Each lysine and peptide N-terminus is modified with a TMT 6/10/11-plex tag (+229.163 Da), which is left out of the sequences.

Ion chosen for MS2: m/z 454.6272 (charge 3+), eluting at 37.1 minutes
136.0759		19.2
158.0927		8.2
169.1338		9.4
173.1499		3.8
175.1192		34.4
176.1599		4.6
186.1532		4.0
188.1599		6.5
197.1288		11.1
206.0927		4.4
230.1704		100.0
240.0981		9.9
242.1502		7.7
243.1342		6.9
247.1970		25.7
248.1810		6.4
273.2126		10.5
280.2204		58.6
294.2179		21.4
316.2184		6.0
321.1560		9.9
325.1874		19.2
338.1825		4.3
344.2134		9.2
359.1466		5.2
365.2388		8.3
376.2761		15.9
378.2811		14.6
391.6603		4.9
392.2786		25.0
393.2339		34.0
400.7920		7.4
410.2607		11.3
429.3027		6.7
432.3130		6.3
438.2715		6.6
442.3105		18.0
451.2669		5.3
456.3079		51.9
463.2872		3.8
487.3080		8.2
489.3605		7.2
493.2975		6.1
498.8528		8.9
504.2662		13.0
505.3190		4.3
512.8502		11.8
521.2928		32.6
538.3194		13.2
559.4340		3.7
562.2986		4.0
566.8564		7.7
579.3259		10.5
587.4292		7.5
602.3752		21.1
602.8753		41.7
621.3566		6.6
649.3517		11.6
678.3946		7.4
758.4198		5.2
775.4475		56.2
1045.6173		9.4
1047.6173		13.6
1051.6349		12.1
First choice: KPVQLYR, 99%
Precursor mass error: +0.1 ppm
Share of listed intensity explained: 43%
Bonds covered: 6 of 6
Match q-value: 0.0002
Species: Drosophila melanogaster
Marked peaks:
175.1192	y1+
338.1825	y2+
451.2669	y3+
579.3259	y4+
678.3946	y5+
775.4475	y6+
587.4292	b1+
294.2179	b1++
392.2786	b3++
456.3079	b4++
512.8502	b5++
158.0927	y1-NH3+
321.1560	y2-NH3+
562.2986	y4-NH3+
758.4198	y6-NH3+
559.4340	a1+
325.1874	internal-PVQ
438.2715	internal-PVQL
136.0759	immonium Y
230.1704	whole tag

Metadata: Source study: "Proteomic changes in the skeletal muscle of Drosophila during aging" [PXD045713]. Taxon: Drosophila melanogaster. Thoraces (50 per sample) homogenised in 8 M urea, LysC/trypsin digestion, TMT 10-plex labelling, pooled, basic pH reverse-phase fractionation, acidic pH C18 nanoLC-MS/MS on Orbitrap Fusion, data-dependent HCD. Experimental condition: run type: fraction series; strain: w1118; material: thorax (skeletal muscle), male; mixed conditions: age 1 week and 8 weeks; fraction: 13. Proteolysis: trypsin. For these measurements the instrument was Orbitrap Fusion and fragmentation was done by HCD.